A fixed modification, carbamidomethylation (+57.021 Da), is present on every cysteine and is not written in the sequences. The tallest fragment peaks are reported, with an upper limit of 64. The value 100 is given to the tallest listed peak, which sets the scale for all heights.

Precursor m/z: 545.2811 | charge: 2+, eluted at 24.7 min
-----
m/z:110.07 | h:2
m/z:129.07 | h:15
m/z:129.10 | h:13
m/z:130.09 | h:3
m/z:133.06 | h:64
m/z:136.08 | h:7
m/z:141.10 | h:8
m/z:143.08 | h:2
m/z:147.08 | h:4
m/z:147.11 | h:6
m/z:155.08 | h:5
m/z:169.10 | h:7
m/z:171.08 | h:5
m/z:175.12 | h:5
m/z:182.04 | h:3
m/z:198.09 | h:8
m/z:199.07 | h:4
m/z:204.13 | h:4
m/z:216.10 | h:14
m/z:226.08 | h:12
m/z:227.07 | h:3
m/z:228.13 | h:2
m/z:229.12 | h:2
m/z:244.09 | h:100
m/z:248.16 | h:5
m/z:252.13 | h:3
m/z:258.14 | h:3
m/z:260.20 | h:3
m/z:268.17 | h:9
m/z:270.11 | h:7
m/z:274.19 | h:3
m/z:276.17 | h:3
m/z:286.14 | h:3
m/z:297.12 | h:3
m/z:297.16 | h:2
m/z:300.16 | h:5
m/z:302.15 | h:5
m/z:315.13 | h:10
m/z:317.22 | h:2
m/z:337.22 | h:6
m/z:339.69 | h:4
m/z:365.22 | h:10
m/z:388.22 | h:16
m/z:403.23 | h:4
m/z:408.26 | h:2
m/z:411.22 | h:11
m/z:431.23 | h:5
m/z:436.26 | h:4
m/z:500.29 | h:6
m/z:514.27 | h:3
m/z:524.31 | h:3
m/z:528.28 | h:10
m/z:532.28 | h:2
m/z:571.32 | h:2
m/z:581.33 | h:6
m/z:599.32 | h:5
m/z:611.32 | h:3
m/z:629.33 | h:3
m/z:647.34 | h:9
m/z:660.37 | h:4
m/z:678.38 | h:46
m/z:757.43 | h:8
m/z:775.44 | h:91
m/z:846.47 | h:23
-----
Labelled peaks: [(147.11, "y1 +K"), (248.16, "y2 +T"), (411.22, "y3 +Y"), (524.31, "y4 +L"), (581.33, "y5 +G"), (678.38, "y6 +P"), (339.69, "y6(2+)"), (775.44, "y7 +P"), (388.22, "y7(2+)"), (846.47, "y8 +A"), (244.09, "b2 +N(deam)Q"), (315.13, "b3 +A"), (129.10, "y1-H2O"), (130.09, "y1-NH3"), (660.37, "y6-H2O"), (757.43, "y7-H2O"), (226.08, "b2-H2O"), (227.07, "b2-NH3"), (297.12, "b3-H2O"), (216.10, "a2"), (141.10, "internal AP-CO"), (155.08, "internal PG"), (169.10, "internal AP"), (252.13, "internal PPG"), (268.17, "internal PGL"), (297.16, "internal QAP"), (365.22, "internal PPGL"), (431.23, "internal PGLY"), (528.28, "internal PPGLY"), (532.28, "internal PGLYT"), (629.33, "internal PPGLYT"), (136.08, "Imm-Y")]
Ranking:
  N(deam)QAPPGLYTK	favoured, 65%
  NQ(deam)APPGLYTK	outside chance, 35%
Same sequence; the site is what is uncertain.
Taxon: Homo sapiens | Neutral mass: 1088.548 Da

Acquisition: The origin of the sample is Homo sapiens. Sample details: clinical group: histologically normal; time: adult; material: liver; extract: basic reversed-phase peptide fractionation; method: basic reversed-phase fractionation, LTQ Orbitrap Velos; fraction: 24. Protease for the digest: trypsin. Spectra were acquired by HCD fragmentation.